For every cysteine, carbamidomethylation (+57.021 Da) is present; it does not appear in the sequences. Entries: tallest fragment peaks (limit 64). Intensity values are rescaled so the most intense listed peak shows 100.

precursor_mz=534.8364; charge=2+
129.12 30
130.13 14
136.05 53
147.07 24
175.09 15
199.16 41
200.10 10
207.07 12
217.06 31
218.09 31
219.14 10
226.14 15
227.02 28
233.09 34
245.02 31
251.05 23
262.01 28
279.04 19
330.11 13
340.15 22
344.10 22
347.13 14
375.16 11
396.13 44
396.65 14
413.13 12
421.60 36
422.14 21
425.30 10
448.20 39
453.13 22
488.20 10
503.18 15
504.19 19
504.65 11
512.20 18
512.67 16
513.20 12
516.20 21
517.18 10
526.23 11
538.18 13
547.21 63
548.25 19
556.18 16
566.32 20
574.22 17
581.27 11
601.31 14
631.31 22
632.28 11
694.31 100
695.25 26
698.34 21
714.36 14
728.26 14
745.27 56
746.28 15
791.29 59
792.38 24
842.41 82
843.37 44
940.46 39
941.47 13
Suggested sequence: KPEIILIDK - 0.99
Modified residues: none; Calculated mass: 1067.6590 Da; Mass error: -0.7 ppm; Intensity explained: 25%; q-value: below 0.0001; Protein: demethylphylloquinone reductase (Tery_3661, Q10YF1); Precursor neutral mass: 1067.658 Da
Ions assigned: 147.07 y1; 226.14 b2; 245.02 y4(2+) or y2-17; 262.01 y2; 375.16 y3; 422.14 y7(2+); 488.20 y4; 581.27 b5; 601.31 y5; 694.31 b6; 695.25 b6 M+1; 714.36 y6; 843.37 y7; 940.46 y8; 941.47 y8 M+1

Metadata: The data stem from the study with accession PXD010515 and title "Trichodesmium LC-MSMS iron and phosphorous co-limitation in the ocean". The sample comes from Trichodesmium erythraeum IMS101. Sample conditions: strain: IMS101. The proteins were cleaved with trypsin. Analysis was carried out on Orbitrap Fusion. Expect fragment mass errors of up to 0.5 m/z.